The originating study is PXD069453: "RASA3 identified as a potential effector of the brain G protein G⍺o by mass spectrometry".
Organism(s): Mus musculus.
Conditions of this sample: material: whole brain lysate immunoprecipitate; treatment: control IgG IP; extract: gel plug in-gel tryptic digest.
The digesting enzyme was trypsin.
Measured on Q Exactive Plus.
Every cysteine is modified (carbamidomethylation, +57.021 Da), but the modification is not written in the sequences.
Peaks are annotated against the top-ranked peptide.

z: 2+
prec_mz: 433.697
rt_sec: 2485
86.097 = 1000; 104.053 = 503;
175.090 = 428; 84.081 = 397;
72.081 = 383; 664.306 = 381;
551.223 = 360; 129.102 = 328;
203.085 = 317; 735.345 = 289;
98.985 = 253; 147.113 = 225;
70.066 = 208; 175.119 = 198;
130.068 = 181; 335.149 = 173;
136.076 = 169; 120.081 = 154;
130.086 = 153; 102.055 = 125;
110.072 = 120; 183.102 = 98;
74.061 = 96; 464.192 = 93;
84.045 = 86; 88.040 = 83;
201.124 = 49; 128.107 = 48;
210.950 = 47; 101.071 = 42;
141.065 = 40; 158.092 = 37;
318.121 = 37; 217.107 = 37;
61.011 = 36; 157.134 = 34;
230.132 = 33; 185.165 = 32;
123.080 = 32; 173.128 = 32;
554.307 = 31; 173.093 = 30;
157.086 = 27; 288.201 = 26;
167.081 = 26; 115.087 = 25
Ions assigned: immonium E-H2O at 84.045, immonium L/I at 86.097, immonium E at 102.055, immonium M at 104.053, y1-NH3 at 158.092, LS-CO internal at 173.128, a2 at 175.090, y1 at 175.119, LS internal at 201.124, b2 at 203.085, y2-NH3 at 318.121, y2 at 335.149, y3 at 464.192, y4 at 551.223, y5 at 664.306, y6 at 735.345
Sequence: MALSECR (high)
Modifications: only the fixed ones
Explained intensity: 55%
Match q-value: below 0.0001
Species: Mus musculus
Measured neutral mass: 865.379 Da
Stretches of unproven order: none